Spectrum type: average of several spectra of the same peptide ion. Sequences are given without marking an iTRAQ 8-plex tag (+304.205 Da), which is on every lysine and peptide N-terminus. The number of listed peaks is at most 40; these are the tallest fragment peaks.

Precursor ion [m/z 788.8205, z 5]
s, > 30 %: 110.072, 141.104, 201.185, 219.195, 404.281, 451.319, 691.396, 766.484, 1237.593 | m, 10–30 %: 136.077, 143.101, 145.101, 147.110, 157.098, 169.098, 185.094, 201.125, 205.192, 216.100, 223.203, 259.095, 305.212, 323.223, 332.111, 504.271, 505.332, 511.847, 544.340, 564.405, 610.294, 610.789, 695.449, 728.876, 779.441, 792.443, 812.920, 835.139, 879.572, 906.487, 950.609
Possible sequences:
#1 VTGETNTDDLSPAPDAWSRPDIPLHALAMLK 0.90
Molecular formula: C160[13C]14H279N45[15N]2O54S | Bond coverage: 14 of 30 | From protein: Aconitate hydratase B (acnB, P36683) | Location: 173-203 | Organism: Escherichia coli | Residues whose order the peaks leave open: G3-E4, T7-D9, L10-S11, P12-L24
Fragment annotation: y1 = 451.319, y2 = 564.405, y3 = 695.449, y4 = 766.484, y5 = 879.572, y6 = 950.609, y7++ = 544.340, y20+++ = 835.139, b1 = 404.281, b2 = 505.332, b4 = 691.396, b5 = 792.443, b6 = 906.487, b9 = 1237.593, internal PA-CO = 141.104, internal SP-CO = 157.098, internal PA = 169.098, internal SP = 185.094, internal LS = 201.125, internal TN = 216.100, internal TDD = 332.111, imm H = 110.072, intact tag = 305.212

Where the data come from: Sample from Escherichia coli. Fragmented by HCD.